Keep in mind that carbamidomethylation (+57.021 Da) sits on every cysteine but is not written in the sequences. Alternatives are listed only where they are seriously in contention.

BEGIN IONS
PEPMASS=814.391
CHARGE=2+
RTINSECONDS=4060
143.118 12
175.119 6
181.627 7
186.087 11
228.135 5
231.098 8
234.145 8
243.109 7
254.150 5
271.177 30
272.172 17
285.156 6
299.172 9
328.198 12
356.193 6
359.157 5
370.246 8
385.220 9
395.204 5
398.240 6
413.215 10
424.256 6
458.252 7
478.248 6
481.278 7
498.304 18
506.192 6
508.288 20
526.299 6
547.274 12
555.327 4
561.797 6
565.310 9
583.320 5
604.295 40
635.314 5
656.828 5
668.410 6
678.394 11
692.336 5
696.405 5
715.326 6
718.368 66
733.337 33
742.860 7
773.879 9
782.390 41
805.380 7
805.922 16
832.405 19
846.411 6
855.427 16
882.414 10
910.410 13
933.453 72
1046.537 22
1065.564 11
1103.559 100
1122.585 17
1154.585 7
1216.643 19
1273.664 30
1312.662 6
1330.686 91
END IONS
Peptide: (+42.01)-TTNM(+15.99)GPLHPYWPR
Estimated confidence: 0.99
Modified residues: acetylation on the N-terminus and oxidation on M4 | Formula: C74H106N20O20S | Monoisotopic mass: 1626.7613 Da | Explained intensity: 25% | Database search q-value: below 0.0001 | Order not fixed by the main ion series: P6-L7, P9-Y10
Peak identities: 718.37 = y5, 782.39 = prec-CH4SO 2+, 1122.59 = y9, 272.17 = y2, 855.43 = y6, 910.41 = b8, 1065.56 = y8, 882.41 = a8, 805.38 = prec-H2O 2+, 742.86 = y12 2+, 458.25 = y3, 846.41 = b8-CH4SO, 561.80 = y9 2+, 506.19 = b4, 175.12 = y1, 359.16 = b3, 692.34 = y11 2+, 635.31 = y10 2+
Likely co-fragmented peptide: GAGIGGLGITVEGPSESK, 2+, precursor 814.93. Ions: 186.09 = b3, 234.15 = y2, 299.17 = b4, 356.19 = b5, 413.22 = b6, 526.30 = b7, 547.27 = y5, 583.32 = b8, 604.30 = y6, 696.41 = b9, 733.34 = y7, 832.41 = y8, 933.45 = y9, 1046.54 = y10, 1103.56 = y11, 1216.64 = y12, 1273.66 = y13, 1330.69 = y14

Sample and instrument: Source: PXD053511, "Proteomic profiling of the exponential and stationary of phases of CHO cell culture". Species of origin: Cricetulus griseus. Sample conditions: strain: CHO-K1GS (non-antibody producing); material: cell pellet; medium: CD FortiCHO with 4 mM L-glutamine; treatment: cycloheximide before harvest; dose: 100 µg/ml for 5 min; time: 96 h (exponential phase). enzyme=trypsin. The mass spectrometer used was Orbitrap Eclipse, with HCD as the fragmentation method.